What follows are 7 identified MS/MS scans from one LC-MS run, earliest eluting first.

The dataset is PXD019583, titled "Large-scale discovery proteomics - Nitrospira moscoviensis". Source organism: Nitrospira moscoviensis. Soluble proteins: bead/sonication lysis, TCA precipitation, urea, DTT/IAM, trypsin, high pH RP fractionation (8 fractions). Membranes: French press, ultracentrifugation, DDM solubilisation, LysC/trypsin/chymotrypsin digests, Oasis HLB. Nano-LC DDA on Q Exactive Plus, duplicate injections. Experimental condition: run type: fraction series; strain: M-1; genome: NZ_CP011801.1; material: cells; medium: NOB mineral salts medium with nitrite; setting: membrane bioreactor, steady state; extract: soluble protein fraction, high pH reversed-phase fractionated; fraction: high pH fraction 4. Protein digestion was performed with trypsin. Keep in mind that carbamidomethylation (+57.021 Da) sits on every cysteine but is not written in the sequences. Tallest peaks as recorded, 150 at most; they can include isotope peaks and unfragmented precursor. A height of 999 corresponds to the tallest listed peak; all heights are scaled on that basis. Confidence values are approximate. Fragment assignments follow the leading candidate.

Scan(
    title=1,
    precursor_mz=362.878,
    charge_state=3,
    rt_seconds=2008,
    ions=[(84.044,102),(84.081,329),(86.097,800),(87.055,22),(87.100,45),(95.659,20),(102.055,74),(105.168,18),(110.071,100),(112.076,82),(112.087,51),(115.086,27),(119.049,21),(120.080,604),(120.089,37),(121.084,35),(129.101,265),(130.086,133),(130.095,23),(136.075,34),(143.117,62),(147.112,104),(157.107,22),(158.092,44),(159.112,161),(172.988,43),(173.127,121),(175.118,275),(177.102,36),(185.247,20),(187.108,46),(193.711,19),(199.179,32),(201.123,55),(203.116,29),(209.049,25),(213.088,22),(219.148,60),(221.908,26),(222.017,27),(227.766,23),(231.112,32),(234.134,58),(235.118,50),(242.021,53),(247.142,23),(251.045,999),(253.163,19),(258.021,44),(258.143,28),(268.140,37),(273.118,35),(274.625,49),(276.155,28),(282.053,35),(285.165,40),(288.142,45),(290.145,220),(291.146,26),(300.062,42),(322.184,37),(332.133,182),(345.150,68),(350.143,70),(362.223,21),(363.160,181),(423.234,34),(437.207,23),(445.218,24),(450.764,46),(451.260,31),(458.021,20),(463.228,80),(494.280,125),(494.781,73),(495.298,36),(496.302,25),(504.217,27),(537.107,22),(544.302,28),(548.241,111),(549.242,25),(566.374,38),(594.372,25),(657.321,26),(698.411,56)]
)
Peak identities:
86.097 Imm-L/I
87.100 Imm-L/I 13C
112.087 Imm-R-NH3
157.107 y1-H2O
158.092 y1-NH3
159.112 a2
175.118 y1
187.108 b2
273.118 y2-NH3
290.145 y2
291.146 y2 13C
450.764 y7^2
494.280 y8^2
494.781 y8^2 13C
Candidates:
* VSLLIRDDR (0.90)

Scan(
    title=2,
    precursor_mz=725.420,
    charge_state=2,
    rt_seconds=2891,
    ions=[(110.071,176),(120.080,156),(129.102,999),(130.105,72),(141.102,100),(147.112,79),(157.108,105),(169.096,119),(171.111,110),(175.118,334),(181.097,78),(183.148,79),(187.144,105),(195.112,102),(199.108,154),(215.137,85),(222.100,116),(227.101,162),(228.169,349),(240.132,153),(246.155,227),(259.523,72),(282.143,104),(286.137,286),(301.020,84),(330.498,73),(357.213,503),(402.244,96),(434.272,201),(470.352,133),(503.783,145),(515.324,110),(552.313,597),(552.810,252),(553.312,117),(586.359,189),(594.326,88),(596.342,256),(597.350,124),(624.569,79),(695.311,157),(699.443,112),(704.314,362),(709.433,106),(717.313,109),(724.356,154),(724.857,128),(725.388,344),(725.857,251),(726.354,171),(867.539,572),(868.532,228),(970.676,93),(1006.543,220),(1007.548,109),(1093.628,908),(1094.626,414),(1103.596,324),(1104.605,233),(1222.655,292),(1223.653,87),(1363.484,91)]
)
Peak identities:
157.108 y1-H2O
175.118 y1
228.169 b2
246.155 y2
357.213 b3
402.244 y4
434.272 y9^2
515.324 y5
586.359 y6
594.326 b12-NH3^2
699.443 y7
867.539 y9
1093.628 y11
1094.626 y11 13C
1222.655 y12
1223.653 y12 13C
Candidates:
* VKEPEPALALVGAR (0.99)

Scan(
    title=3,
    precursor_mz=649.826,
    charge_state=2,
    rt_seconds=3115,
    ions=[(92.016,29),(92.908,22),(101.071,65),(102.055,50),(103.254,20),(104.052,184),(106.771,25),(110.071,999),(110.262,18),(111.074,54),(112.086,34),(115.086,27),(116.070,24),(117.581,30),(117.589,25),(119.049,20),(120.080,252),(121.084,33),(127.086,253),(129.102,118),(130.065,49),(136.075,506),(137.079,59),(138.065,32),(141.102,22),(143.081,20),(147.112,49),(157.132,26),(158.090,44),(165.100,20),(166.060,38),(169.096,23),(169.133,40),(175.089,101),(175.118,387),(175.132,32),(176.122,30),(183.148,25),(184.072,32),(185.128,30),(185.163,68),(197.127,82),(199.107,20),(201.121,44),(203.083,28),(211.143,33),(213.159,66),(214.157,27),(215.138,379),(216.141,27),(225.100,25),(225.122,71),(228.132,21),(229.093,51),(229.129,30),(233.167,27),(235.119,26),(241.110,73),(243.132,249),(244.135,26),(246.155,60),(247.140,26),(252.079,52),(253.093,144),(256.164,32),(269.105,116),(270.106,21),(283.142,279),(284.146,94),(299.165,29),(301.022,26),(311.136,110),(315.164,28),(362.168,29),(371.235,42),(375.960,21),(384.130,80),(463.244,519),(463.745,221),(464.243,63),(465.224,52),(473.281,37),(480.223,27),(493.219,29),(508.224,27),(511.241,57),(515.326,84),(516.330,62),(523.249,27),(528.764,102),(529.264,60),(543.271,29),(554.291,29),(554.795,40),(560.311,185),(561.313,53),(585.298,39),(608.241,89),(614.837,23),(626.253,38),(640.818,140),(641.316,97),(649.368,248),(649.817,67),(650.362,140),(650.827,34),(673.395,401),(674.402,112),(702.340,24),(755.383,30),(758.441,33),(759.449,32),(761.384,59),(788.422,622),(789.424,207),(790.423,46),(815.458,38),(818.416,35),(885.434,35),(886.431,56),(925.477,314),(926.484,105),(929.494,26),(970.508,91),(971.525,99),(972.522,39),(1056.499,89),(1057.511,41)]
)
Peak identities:
102.055 a1
104.052 Imm-M
110.071 Imm-H
111.074 Imm-H 13C
112.086 Imm-R-NH3
157.132 int. IA-CO
158.090 y1-NH3
175.118 y1
176.122 y1 13C
185.128 int. IA
201.121 int. LS
215.138 a2
216.141 a2 13C
225.122 b2-H2O
228.132 int. NI
229.129 y2-NH3
241.110 int. MH-CO
243.132 b2
244.135 b2 13C
246.155 y2
253.093 int. HD
269.105 int. MH
270.106 int. MH 13C
315.164 int. LSN
384.130 int. MHD
463.244 y8^2
463.745 y8^2 13C
464.243 y8^2 13C2
473.281 y4
493.219 b4-H2O
528.764 y9^2
529.264 y9^2 13C
560.311 y5
561.313 y5 13C
608.241 b5-H2O
626.253 b5
640.818 precursor-H2O^2
641.316 precursor-H2O^2 13C
673.395 y6
674.402 y6 13C
788.422 y7
789.424 y7 13C
790.423 y7 13C2
925.477 y8
926.484 y8 13C
Candidates:
* ELMHDLSNIAR (0.99)

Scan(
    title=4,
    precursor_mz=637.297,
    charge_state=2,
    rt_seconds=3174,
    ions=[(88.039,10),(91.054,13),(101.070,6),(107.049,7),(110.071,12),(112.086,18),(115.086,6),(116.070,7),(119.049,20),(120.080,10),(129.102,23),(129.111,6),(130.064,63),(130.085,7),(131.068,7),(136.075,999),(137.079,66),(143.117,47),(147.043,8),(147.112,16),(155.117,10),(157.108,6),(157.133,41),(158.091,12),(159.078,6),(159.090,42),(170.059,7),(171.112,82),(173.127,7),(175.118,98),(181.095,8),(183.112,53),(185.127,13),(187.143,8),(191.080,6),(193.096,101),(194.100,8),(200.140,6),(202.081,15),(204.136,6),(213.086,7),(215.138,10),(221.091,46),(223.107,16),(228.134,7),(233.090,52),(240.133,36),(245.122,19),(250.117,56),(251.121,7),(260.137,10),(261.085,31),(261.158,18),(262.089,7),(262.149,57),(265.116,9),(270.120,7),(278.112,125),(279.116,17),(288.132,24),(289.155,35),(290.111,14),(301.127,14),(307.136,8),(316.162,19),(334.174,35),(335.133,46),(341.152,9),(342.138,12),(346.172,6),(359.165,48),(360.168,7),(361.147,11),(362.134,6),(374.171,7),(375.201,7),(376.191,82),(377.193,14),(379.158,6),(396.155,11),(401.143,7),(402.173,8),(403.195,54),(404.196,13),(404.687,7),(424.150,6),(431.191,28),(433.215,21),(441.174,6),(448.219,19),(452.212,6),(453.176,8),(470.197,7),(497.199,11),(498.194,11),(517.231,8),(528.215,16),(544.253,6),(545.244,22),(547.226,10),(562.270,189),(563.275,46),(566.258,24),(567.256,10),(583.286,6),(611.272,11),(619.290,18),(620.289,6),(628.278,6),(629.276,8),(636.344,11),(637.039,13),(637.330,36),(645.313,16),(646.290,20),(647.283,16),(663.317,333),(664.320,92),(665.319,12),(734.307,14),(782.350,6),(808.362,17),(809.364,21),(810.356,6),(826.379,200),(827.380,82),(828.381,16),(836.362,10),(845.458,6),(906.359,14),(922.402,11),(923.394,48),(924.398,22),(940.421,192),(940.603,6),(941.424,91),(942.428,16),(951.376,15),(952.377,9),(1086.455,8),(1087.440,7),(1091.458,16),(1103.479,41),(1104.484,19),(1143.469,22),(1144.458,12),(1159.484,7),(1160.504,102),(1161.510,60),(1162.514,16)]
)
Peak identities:
112.086 Imm-R-NH3
129.111 Imm-R
136.075 Imm-Y
137.079 Imm-Y 13C
143.117 a2
157.108 y1-H2O
158.091 y1-NH3
159.090 Imm-W
171.112 b2
175.118 y1
193.096 int. GY-CO
194.100 int. GY-CO 13C
202.081 int. NS
221.091 int. GY
245.122 y2-NH3
250.117 int. YN-CO
251.121 int. YN-CO 13C
260.137 int. TW-CO
262.149 y2
265.116 int. YT
270.120 int. TW-H2O
278.112 int. YN
279.116 int. YN 13C
288.132 int. TW
301.127 int. WN
316.162 b3-H2O
334.174 b3
335.133 int. GYN
359.165 y3-NH3
360.168 y3-NH3 13C
361.147 int. NYT-H2O
376.191 y3
377.193 y3 13C
379.158 int. NYT
402.173 int. TWN
404.687 y6-H2O^2
431.191 b4-NH3
441.174 int. YNY
448.219 b4
498.194 int. GYNY
544.253 y4-H2O
545.244 y4-NH3
562.270 y4
563.275 y4 13C
583.286 a5
611.272 b5
646.290 y5-NH3
663.317 y5
664.320 y5 13C
665.319 y5 13C2
808.362 y6-H2O
826.379 y6
827.380 y6 13C
828.381 y6 13C2
922.402 y7-H2O
923.394 y7-NH3
924.398 y7-NH3 13C
940.421 y7
941.424 y7 13C
942.428 y7 13C2
1086.455 y8-NH3
1103.479 y8
1104.484 y8 13C
1143.469 y9-NH3
1160.504 y9
1161.510 y9 13C
1162.514 y9 13C2
Candidates:
* LGYNYTWNSR (0.99)

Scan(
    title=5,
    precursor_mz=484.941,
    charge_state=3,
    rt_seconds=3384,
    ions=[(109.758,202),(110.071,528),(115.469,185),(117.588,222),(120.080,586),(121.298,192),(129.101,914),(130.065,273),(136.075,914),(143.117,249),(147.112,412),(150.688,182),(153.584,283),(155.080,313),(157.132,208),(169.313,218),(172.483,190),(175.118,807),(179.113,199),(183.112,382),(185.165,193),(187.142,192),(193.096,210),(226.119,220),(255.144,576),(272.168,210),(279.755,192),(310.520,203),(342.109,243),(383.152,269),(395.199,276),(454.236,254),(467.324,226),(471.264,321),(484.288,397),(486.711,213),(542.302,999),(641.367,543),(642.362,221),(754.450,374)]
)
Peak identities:
129.101 a2
175.118 y1
255.144 y2-NH3
272.168 y2
454.236 y4-NH3
471.264 y4
542.302 y5
641.367 y6
754.450 y7
Candidates:
* VGNIDTVIVAQAPR (0.90)

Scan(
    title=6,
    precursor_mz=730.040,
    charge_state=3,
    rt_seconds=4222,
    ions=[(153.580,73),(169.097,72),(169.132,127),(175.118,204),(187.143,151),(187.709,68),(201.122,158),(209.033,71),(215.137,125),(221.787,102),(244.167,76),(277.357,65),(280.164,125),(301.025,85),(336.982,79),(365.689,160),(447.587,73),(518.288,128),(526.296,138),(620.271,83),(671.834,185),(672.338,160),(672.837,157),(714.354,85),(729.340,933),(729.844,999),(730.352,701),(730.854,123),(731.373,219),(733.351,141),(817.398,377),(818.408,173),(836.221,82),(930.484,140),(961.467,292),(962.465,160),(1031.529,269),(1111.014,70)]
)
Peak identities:
175.118 y1
187.143 int. TI-CO
201.122 int. VT
215.137 int. TI
365.689 y6^2
518.288 y4
620.271 b6
671.834 y12^2
672.338 y12^2 13C
672.837 y12^2 13C2
733.351 b7
817.398 y7
818.408 y7 13C
930.484 y8
961.467 b9
962.465 b9 13C
1031.529 y9
Candidates:
* KSESGMILDPVTISPDETIR (0.99)

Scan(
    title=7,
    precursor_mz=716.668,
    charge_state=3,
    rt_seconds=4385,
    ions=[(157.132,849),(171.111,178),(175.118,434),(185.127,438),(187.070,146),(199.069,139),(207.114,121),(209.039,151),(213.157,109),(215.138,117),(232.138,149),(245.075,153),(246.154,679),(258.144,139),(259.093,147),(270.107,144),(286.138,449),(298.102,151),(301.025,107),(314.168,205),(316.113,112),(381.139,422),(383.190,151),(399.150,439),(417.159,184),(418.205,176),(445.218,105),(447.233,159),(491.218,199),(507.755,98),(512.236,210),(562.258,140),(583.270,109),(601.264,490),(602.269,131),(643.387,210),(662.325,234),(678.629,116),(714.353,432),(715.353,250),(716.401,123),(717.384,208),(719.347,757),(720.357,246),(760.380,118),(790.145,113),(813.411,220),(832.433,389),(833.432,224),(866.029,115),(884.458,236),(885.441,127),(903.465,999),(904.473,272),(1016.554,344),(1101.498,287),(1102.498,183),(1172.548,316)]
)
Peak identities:
157.132 a2
175.118 y1
185.127 b2
314.168 b3
583.270 y5-H2O
601.264 y5
602.269 y5 13C
714.353 y6
715.353 y6 13C
813.411 y7
884.458 y8
1101.498 y10
1102.498 y10 13C
1172.548 y11
Candidates:
* ALEEGLESFAGCAVISSHDR (0.90)
Probably mixed in: EDATIALGMIGDAR, 2+, precursor 716.85. Ions: b2 245.075, y2 246.154, b3 316.113, b4 417.159, y6 662.325, y7 719.347, y8 832.433, y9 903.465, y10 1016.554